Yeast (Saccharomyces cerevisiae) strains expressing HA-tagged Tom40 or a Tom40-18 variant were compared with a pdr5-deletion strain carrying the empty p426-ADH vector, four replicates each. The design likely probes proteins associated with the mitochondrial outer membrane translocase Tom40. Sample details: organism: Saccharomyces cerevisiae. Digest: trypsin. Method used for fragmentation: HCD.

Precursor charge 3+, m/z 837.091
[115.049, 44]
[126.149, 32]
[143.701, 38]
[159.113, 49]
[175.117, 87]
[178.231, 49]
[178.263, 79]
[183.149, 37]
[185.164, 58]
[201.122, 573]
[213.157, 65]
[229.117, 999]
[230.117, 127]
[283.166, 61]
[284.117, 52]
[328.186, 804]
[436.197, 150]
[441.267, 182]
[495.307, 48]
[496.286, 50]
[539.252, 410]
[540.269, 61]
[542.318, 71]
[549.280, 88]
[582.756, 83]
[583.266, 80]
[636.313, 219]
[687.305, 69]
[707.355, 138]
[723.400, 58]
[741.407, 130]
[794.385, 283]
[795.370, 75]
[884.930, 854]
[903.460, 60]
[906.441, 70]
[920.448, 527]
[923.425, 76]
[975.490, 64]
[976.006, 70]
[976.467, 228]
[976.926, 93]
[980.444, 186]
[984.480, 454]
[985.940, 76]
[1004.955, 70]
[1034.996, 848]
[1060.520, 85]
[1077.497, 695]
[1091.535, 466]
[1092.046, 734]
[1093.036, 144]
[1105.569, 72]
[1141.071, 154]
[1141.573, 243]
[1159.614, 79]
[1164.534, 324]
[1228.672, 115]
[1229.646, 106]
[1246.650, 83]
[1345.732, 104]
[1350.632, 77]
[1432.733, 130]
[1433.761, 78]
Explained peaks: no ion series assigned
Call: unassigned
Observed mass: 2508.251 Da